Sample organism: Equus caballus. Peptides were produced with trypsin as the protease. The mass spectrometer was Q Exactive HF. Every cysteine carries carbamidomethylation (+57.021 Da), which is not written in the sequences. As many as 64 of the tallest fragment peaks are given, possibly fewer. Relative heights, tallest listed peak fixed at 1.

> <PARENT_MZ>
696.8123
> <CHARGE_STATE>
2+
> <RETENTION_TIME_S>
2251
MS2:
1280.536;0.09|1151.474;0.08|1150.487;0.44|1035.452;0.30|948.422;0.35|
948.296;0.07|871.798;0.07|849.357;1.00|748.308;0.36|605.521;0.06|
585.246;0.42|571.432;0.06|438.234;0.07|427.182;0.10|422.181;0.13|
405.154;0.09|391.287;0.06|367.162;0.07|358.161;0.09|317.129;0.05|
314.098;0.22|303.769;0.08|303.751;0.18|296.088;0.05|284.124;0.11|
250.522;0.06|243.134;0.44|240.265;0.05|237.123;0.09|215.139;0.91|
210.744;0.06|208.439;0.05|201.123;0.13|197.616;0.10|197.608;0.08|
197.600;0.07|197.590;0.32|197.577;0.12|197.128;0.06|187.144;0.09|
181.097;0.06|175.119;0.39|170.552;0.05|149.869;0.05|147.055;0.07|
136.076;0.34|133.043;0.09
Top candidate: LEDSVTYYCSR
Confidence in the match: 99%
Lower-ranked matches: none
PTMs: only the fixed ones
Error: +5.2 ppm
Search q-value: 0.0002
Peak labels: 133.043 [immonium C(cam)] | 136.076 [immonium Y] | 175.119 [y1] | 201.123 [int. VT] | 215.139 [a2] | 243.134 [b2] | 358.161 [b3] | 405.154 [y3-17] | 422.181 [y3] | 427.182 [b4-18] | 585.246 [y4] | 748.308 [y5] | 849.357 [y6] | 948.422 [y7] | 1035.452 [y8] | 1150.487 [y9]